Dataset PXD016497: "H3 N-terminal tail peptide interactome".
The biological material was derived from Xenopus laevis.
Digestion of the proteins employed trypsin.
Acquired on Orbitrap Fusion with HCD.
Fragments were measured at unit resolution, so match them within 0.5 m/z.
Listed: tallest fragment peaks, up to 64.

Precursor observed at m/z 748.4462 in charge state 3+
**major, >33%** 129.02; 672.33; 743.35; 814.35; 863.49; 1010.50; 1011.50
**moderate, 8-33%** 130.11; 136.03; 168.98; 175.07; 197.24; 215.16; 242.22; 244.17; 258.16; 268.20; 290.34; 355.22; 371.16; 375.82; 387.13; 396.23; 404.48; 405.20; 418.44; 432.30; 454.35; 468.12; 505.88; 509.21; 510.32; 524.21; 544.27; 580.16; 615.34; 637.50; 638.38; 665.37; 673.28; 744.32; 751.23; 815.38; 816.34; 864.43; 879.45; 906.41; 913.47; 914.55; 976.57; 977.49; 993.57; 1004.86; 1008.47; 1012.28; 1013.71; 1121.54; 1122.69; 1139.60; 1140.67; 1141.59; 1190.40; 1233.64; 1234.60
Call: ILKPGGALIIQEPVAAGAGAQLR, probability 99%
Formula: C101H175N29O28
Theoretical neutral mass: 2242.3161 Da
Explained intensity: 61%
Bonds covered: 15 of 22
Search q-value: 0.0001
Assignments:
1010.50	y(11)
814.35	y(9)
672.33	y(7)
1011.50	y(11) iso1
743.35	y(8)
863.49	b(9)
673.28	y(7) iso1
509.21	b(5)
744.32	y(8) iso1
505.88	y(11)²⁺
544.27	y(5)
976.57	b(10)
751.23	b(15)²⁺
913.47	y(10)
815.38	y(9) iso1
864.43	b(9) iso1
1233.64	b(12)
1234.60	b(12) iso1
175.07	y(1)
1139.60	y(12)
879.45	b(19)²⁺
615.34	y(6)
432.30	b(9)²⁺
1140.67	y(12) iso1
977.49	b(10) iso1
244.17	y(4)²⁺
1121.54	y(12)-H2O
510.32	b(5) iso1
355.22	b(3)
375.82	b(8)²⁺